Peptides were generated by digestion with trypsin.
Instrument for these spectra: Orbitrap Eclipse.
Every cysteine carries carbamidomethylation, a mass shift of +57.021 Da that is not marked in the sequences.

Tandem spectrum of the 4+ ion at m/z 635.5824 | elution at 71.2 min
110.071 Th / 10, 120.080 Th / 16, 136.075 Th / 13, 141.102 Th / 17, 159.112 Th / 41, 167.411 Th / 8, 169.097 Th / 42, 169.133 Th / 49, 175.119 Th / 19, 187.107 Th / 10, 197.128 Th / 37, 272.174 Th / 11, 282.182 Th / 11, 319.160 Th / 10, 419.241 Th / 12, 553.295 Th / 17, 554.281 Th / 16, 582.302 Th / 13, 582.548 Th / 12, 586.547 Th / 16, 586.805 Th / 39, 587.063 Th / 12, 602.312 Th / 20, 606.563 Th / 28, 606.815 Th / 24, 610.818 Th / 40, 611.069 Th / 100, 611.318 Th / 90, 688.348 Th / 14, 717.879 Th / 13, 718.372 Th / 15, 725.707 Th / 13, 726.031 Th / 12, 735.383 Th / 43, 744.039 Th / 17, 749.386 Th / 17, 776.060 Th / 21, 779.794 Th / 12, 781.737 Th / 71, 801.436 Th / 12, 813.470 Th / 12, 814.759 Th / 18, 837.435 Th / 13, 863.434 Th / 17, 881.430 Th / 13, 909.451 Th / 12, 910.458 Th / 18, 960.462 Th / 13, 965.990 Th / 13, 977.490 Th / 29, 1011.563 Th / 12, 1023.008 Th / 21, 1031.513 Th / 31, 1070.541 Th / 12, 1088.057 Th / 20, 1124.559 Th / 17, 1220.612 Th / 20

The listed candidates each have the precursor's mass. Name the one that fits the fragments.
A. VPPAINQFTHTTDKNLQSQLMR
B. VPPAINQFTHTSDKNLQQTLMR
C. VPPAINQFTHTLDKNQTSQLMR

C: VPPAINQFTHTLDKNQTSQLMR. Tally of matched b and y ions: 12 for A, 12 for B and 17 for C.

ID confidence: secure, 99%
Fragment matches: [(110.071, "Imm-H"), (120.080, "Imm-F"), (141.102, "int(PA-CO)"), (169.097, "int(PA)"), (169.133, "a2"), (175.119, "y1"), (197.128, "b2"), (282.182, "int(PAI)"), (419.241, "y3"), (553.295, "b10++"), (602.312, "b16+++"), (610.818, "y10++"), (717.879, "b13++"), (725.707, "y18+++"), (735.383, "y6"), (749.386, "y19+++"), (781.737, "y20+++"), (863.434, "y7"), (910.458, "y15++"), (960.462, "y8-NH3"), (965.990, "y16-NH3++"), (977.490, "y8"), (1023.008, "y17-NH3++"), (1031.513, "y17++"), (1088.057, "y18++"), (1220.612, "y10")]